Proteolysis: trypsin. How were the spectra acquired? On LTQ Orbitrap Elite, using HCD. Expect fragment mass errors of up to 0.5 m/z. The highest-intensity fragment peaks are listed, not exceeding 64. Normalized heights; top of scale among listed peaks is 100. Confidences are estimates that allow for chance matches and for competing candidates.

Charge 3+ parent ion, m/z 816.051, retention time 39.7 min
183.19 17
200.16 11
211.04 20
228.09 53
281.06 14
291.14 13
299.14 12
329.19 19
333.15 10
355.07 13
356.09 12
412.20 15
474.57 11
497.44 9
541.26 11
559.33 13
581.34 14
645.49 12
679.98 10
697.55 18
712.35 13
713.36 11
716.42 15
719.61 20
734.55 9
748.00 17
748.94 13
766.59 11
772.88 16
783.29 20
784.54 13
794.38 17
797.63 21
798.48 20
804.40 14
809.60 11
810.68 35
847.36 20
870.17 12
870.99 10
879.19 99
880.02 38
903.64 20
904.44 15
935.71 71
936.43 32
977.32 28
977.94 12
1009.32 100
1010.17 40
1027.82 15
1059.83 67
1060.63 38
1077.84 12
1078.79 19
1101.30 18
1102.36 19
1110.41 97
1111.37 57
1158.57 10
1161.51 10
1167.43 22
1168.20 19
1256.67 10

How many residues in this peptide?
A total of 21 residues.

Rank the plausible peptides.
LNTTFIYVTHDQTEAMTM[Oxidation]GTR (fairly high, 95%)

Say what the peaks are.
y3 (333.15) | y5 (581.34) | y5^2 (291.14) | y6 (712.35) | y7 (783.29) | y11 (1256.67) | y12^2 (697.55) | y13^2 (748.00) | y14^2 (797.63) | y15^2 (879.19) | y16^2 (935.71) | y17^2 (1009.32) | y18^2 (1059.83) | y19^2 (1110.41) | y20^2 (1167.43) | b2 (228.09) | b3 (329.19) | b2-NH3 (211.04) | b4-H2O (412.20) | b5-H2O (559.33) | a2 (200.16)

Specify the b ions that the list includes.
b2 and b3.